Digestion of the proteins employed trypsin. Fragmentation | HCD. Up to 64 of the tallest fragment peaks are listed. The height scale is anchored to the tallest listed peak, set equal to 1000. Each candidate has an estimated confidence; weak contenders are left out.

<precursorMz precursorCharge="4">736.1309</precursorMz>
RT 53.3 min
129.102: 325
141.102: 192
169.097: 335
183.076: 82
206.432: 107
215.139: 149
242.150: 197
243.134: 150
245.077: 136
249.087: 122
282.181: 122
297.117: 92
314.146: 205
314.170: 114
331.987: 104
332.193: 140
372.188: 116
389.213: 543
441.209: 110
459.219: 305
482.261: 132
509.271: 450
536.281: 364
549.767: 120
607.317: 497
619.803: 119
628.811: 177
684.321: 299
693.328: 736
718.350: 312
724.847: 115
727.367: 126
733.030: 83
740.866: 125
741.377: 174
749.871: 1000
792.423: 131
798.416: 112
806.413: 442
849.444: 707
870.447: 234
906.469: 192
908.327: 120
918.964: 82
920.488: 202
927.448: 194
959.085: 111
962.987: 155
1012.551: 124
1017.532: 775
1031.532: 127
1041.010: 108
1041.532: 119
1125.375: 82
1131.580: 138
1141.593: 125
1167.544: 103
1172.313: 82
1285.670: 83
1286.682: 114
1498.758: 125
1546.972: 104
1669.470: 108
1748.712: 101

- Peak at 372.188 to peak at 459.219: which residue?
  That is a gap of 87.031, so it matches serine (S) (residue mass 87.032).

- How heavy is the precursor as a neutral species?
  2940.494 Da [(m/z − 1.00728) × 4].

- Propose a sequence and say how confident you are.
  KDQSPGKGTLEDQ(deam)IIQANPALEAFGNAK
Posterior probability: 0.99

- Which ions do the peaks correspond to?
  * 749.87 = b14²⁺
* 1017.53 = y10
* 693.33 = b13²⁺
* 849.44 = y8
* 389.21 = y4
* 607.32 = y6
* 509.27 = y10²⁺
* 806.41 = b15²⁺
* 536.28 = y5
* 169.10 = PA internal
* 129.10 = y1-H2O
* 718.35 = y7-H2O
* 459.22 = b4
* 684.32 = b13-H2O²⁺
* 870.45 = b16²⁺
* 314.15 = QAN internal
* 920.49 = y9
* 242.15 = IQ internal
* 141.10 = PA-CO internal
* 628.81 = b12²⁺
* 741.38 = b7
* 962.99 = b18²⁺
* 243.13 = LE internal
* 215.14 = TL internal
* 332.19 = y3
* 1131.58 = y11
* 245.08 = ED internal
* 482.26 = PALEA internal
* 1498.76 = b14
* 740.87 = b14-H2O²⁺
* 1141.59 = b11
* 1012.55 = b10
* 282.18 = PAL internal
* 619.80 = b12-H2O²⁺
* 372.19 = b3
* 314.17 = ALE internal
* 798.42 = b8
* 441.21 = b4-H2O
* 1285.67 = y25²⁺